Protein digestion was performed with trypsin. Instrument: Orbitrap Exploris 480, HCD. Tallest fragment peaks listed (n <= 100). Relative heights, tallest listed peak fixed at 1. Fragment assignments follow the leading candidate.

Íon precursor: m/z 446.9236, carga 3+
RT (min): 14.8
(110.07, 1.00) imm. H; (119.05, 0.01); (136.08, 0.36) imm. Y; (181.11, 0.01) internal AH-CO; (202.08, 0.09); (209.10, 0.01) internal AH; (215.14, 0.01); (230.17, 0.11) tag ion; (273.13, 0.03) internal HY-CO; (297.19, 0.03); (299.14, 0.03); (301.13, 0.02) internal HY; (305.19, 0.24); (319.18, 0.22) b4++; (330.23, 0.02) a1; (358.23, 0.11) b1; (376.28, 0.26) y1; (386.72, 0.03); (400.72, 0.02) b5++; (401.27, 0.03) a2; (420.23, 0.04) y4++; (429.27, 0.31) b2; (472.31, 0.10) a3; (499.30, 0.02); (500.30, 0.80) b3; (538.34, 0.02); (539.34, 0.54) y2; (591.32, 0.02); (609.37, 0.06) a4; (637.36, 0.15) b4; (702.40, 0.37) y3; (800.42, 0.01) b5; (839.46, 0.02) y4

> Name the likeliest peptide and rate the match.
  [+229.1629]-QAAHYYK[+229.1629], probability 0.99

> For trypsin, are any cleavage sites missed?
Zero.

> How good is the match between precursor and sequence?
Calculated m/z: 446.9239; error: -0.6 ppm.